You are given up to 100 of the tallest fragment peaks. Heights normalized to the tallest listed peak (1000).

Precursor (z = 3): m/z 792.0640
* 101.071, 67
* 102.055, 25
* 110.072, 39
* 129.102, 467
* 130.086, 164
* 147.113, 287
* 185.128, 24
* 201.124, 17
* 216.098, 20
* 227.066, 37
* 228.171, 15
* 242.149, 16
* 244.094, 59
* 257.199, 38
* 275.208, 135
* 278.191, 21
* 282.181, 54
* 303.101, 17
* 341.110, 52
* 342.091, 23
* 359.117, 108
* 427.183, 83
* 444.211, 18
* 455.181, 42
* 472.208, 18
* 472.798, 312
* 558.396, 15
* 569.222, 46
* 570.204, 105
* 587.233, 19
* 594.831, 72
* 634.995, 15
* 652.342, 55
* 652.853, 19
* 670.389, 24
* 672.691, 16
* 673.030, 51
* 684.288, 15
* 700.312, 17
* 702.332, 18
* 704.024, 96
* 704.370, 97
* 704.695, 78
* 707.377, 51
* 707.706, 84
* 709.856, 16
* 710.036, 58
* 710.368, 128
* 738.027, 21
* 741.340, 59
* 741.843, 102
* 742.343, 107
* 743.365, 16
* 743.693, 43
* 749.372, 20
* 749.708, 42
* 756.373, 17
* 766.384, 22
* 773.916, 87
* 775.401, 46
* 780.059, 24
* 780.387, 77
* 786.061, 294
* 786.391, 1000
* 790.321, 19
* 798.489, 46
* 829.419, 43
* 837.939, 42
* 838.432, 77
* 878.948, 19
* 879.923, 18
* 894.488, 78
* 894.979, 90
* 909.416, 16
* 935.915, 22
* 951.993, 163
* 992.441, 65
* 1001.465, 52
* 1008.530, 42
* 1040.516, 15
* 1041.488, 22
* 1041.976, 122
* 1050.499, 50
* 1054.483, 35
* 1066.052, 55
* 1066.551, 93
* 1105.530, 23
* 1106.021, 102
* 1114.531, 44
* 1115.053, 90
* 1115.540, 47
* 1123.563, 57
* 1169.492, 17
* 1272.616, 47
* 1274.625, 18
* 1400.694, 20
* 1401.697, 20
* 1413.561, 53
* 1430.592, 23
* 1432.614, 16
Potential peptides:
  QDDIDLQKDDEDTREALVKK 99%
Modifications: none; Theoretical neutral mass: 2373.1660 Da; Bond coverage: 14 of 19; Protein match: Telomeric repeat-binding factor 2-interacting protein 1 (TERF2IP, Q9NYB0); Organism: Homo sapiens
What each peak is: 786.391: p-NH3+++; 129.102: y1-H2O; 472.798: y8++; 786.061: p-H2O+++; 147.113: y1; 130.086: y1-NH3; 951.993: y16++; 275.208: y2; 1041.976: b18-NH3++; 359.117: b3; 570.204: b5-NH3; 1106.021: b19-NH3++; 1066.551: y18++ isotope; 1115.053: y19-NH3++; 773.916: y13++; 894.488: y15++; 594.831: y10++; 101.071: a1; 992.441: b17-NH3++; 244.094: b2; 1123.563: y19++; 652.342: y11++; 1066.052: y18++; 1413.561: b12-NH3; 341.110: b3-H2O; 1050.499: b18++; 569.222: b5-H2O; 1114.531: b19++; 829.419: y14-NH3++; 749.708: y19+++ isotope; 1008.530: y17++; 455.181: b4-NH3; 837.939: y14++; 257.199: y2-H2O; 227.066: b2-NH3; 1054.483: b9-NH3; 102.055: imm(E); 185.128: AL internal; 1430.592: b12; 342.091: b3-NH3; 1105.530: b19-H2O++; 935.915: b16-NH3++; 1041.488: b18-H2O++; 1401.697: y12-NH3; 216.098: a2; 749.372: y19+++; 1400.694: y12-H2O; 587.233: b5; 472.208: b4; 444.211: a4; 1169.492: b10-NH3; 700.312: b6; 672.691: y17+++; 709.856: y12++; 242.149: LQ internal; 558.396: y5; 228.171: VK internal

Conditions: The sample originates from Homo sapiens. Recorded for this sample: extract: whole proteome; method: triplex SILAC (light/medium/heavy), basic reversed-phase fractionation, Q Exactive; silac mix: light DMSO, medium lenalidomide 1 uM, heavy lenalidomide 10 uM; fraction: 06. The sample was digested using trypsin. For these spectra the fragmentation method was HCD.